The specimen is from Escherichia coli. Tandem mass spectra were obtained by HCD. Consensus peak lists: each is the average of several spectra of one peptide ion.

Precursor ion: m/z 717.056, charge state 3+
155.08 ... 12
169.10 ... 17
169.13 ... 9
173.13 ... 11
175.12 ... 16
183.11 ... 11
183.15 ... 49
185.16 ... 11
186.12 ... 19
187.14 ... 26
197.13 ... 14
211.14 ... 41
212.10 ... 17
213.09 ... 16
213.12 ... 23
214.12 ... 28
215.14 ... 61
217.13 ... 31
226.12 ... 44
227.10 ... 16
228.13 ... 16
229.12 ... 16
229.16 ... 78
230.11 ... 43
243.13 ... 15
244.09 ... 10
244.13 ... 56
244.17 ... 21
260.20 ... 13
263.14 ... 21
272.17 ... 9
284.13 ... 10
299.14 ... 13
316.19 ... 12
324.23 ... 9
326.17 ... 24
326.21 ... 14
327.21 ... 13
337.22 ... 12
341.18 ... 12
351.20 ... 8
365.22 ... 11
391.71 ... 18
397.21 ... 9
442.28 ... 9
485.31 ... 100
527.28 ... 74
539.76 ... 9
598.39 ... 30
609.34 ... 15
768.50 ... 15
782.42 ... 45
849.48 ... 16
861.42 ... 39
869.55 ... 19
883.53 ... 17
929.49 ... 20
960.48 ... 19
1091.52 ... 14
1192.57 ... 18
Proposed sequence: VNLSIGLYYNEDGIIPQLK, fairly confident
Modified residues: none
Matched intensity: 18%
Residues whose order the peaks leave open: V1-N2, S4-E11, G13-I14, P16-Q17, L18-K19
Annotation:
155.08 ... 12 "?"
169.10 ... 17 "?"
169.13 ... 9 "?"
173.13 ... 11 "?"
175.12 ... 16 "?"
183.11 ... 11 "?"
183.15 ... 49 "?"
185.16 ... 11 "?"
186.12 ... 19 "a2"
187.14 ... 26 "?"
197.13 ... 14 "?"
211.14 ... 41 "?"
212.10 ... 17 "?"
213.09 ... 16 "?"
213.12 ... 23 "?"
214.12 ... 28 "b2"
215.14 ... 61 "?"
217.13 ... 31 "?"
226.12 ... 44 "?"
227.10 ... 16 "?"
228.13 ... 16 "?"
229.12 ... 16 "?"
229.16 ... 78 "?"
230.11 ... 43 "?"
243.13 ... 15 "?"
244.09 ... 10 "?"
244.13 ... 56 "?"
244.17 ... 21 "?"
260.20 ... 13 "y2"
263.14 ... 21 "?"
272.17 ... 9 "?"
284.13 ... 10 "?"
299.14 ... 13 "?"
316.19 ... 12 "?"
324.23 ... 9 "?"
326.17 ... 24 "?"
326.21 ... 14 "?"
327.21 ... 13 "b3"
337.22 ... 12 "?"
341.18 ... 12 "?"
351.20 ... 8 "?"
365.22 ... 11 "?"
391.71 ... 18 "?"
397.21 ... 9 "b4-NH3"
442.28 ... 9 "y8(2+)"
485.31 ... 100 "y4"
527.28 ... 74 "?"
539.76 ... 9 "?"
598.39 ... 30 "y5"
609.34 ... 15 "?"
768.50 ... 15 "y7"
782.42 ... 45 "?"
849.48 ... 16 "?"
861.42 ... 39 "?"
869.55 ... 19 "?"
883.53 ... 17 "y8"
929.49 ... 20 "?"
960.48 ... 19 "?"
1091.52 ... 14 "?"
1192.57 ... 18 "?"